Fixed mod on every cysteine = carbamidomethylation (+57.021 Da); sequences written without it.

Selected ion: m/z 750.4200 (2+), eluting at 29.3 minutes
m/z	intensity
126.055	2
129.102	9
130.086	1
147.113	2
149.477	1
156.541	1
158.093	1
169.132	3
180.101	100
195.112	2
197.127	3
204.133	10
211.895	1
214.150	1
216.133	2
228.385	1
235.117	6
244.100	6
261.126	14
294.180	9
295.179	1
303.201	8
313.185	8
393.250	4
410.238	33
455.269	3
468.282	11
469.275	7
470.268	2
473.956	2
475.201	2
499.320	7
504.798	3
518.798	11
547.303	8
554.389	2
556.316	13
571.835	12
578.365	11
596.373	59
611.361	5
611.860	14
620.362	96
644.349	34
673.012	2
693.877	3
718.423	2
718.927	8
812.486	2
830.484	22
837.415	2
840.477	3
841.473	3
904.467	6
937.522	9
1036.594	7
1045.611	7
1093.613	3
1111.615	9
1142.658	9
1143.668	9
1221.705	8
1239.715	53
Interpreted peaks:
ion	m/z
y1 +K	147.113
y2 +G	204.133
y3 +V	303.201
y5 +PV	499.320
y6 +P	596.373
y8 +PH	830.484
y10 +SK	1045.611
y11 +P	1142.658
y11++	571.835
y12 +P	1239.715
y12++	620.362
y13++ +M(ox)	693.877
b2 +IM(ox)	261.126
b8	904.467
y1-H2O	129.102
y1-NH3	130.086
y12-H2O	1221.705
y12-H2O++	611.361
b2-CH4SO	197.127
b3-CH4SO	294.180
b9-CH4SO	937.522
p-CH4SO++	718.423
int(PP)	195.112
int(SK)	216.133
int(PH)	235.117
int(PSK)	313.185
int(PPVV)	393.250
int(PPSK)	410.238
int(PPSKPH)	644.349
y11 M+1	1143.668
Candidate peptides:
- IM(ox)PPSKPHPPVVGK (confidence 0.99)
Modified residues: oxidation on M2 | Formula: C69H114N18O17S | Calculated mass: 1498.8330 Da | Precursor error: -5.0 ppm | Source protein: Fibronectin type 3 and ankyrin repeat domains protein 1 (FANK1, Q8TC84) | Species: Homo sapiens | Residues whose order the peaks leave open: S5-K6, P7-H8, P10-V11

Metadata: Biological source: Homo sapiens. The protease used was trypsin. The experiment used HCD for fragmentation.